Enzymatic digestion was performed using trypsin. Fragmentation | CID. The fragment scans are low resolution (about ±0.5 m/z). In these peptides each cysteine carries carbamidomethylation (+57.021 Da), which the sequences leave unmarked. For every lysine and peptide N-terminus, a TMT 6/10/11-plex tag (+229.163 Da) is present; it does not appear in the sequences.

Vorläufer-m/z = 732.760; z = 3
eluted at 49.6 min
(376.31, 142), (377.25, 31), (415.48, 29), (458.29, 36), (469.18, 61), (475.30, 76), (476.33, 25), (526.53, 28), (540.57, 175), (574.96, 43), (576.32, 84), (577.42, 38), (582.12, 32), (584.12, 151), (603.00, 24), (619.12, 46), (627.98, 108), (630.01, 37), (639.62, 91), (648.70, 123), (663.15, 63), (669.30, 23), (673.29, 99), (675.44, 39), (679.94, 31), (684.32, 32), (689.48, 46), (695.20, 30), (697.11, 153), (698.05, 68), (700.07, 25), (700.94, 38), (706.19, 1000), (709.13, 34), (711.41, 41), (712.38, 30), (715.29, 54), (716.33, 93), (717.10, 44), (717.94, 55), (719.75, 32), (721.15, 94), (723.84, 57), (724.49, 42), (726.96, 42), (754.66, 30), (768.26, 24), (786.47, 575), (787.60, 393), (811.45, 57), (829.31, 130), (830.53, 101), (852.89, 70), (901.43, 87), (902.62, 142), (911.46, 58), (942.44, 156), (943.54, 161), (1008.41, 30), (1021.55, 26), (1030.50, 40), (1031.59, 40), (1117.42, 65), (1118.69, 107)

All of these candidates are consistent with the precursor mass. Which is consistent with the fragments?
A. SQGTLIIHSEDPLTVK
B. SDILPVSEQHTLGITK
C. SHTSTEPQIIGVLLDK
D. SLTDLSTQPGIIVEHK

SQGTLIIHSEDPLTVK, option A.

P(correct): 99%
Ions assigned: y1 376.31 | y1 M+1 377.25 | y2-NH3 458.29 | y2 475.30 | y2 M+1 476.33 | b8^2+ 540.57 | y3 576.32 | y3 M+1 577.42 | b9^2+ 584.12 | y9^2+ 627.98 | b10^2+ 648.70 | y10^2+ 684.32 | y4 689.48 | b11^2+ 706.19 | b5 716.33 | y5 786.47 | b6 829.31 | y6 901.43 | b7 942.44 | y7 1030.50 | y8 1117.42